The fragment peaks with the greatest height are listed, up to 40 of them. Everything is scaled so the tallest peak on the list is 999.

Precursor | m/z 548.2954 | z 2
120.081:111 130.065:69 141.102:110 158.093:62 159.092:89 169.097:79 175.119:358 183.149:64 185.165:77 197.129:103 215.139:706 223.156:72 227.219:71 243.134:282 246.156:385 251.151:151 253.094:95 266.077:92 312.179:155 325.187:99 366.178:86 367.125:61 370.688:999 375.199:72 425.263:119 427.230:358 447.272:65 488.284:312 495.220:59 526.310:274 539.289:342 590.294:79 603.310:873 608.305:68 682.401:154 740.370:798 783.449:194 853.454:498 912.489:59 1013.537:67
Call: EILHDLEAR (99%)
PTMs: none
Chemical formula: C47H78N14O16
Calculated mass: 1094.5720 Da
Precursor error: +3.9 ppm
Bond coverage: 7 of 8
Taxon: Danio rerio
Observed mass: 1094.576 Da
Specificity: one end was not made by the enzyme
Residues whose order the peaks leave open: E1-I2
Peak assignments: y1-NH3 158.093 | y1 175.119 | a2 215.139 | int(LH-CO) 223.156 | b2 243.134 | y2 246.156 | int(LH) 251.151 | int(HD) 253.094 | int(LHD) 366.178 | y6++ 370.688 | y3 375.199 | y7++ 427.230 | y4 488.284 | int(HDLE) 495.220 | parent-H2O++ 539.289 | b5-H2O 590.294 | y5 603.310 | b5 608.305 | y6 740.370 | y7 853.454

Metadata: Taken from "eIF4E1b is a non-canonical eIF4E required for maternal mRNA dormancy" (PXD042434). Organism(s): Danio rerio. For digestion, trypsin was used. The peptide ions were fragmented by HCD.